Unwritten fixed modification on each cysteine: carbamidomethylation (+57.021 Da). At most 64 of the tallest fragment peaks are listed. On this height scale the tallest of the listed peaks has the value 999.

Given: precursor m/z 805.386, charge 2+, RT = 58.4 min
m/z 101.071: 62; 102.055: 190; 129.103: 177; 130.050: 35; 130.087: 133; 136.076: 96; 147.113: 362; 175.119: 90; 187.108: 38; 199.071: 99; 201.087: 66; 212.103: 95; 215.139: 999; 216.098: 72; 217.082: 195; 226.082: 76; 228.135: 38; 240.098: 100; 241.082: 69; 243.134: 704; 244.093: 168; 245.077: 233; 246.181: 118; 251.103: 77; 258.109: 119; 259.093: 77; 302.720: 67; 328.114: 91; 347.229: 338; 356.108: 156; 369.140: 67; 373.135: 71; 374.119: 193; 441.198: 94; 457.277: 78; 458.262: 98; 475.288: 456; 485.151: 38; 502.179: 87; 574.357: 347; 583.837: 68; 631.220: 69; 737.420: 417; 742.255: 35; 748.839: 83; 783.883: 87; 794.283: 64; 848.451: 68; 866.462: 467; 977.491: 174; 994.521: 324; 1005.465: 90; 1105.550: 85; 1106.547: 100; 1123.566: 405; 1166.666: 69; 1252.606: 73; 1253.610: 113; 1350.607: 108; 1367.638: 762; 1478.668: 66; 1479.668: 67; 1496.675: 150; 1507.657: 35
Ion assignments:
147.113,y(1)
246.181,y(2)
347.229,y(3)
475.288,y(4)
574.357,y(5)
737.420,y(6)
866.462,y(7)
994.521,y(8)
1123.566,y(9)
1252.606,y(10)
1367.638,y(11)
1496.675,y(12)
748.839,y(12)^2
243.134,b(2)
129.103,y(1)-H2O
130.087,y(1)-NH3
457.277,y(4)-H2O
458.262,y(4)-NH3
848.451,y(7)-H2O
977.491,y(8)-NH3
1105.550,y(9)-H2O
1106.547,y(9)-NH3
1350.607,y(11)-NH3
1478.668,y(12)-H2O
215.139,a(2)
217.082,internal EN(deam)-CO
228.135,internal VQ
240.098,internal EQ-H2O
241.082,internal EE-H2O
245.077,internal EN(deam)
258.109,internal EQ
259.093,internal EE
356.108,internal EN(deam)E-H2O
374.119,internal EN(deam)E
502.179,internal N(deam)EEQ
101.071,imm Q
102.055,imm E
136.076,imm Y
1253.610,y(10) M+1
1479.668,y(12)-H2O M+1
Sequence: IEN(deam)EEQEYVQTVK - very strong
Mods: deamidation on N3
Share of listed intensity explained: 83%
Cleavages seen: 12 of 12

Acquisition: Taxon: Homo sapiens. For these spectra the fragmentation method was HCD.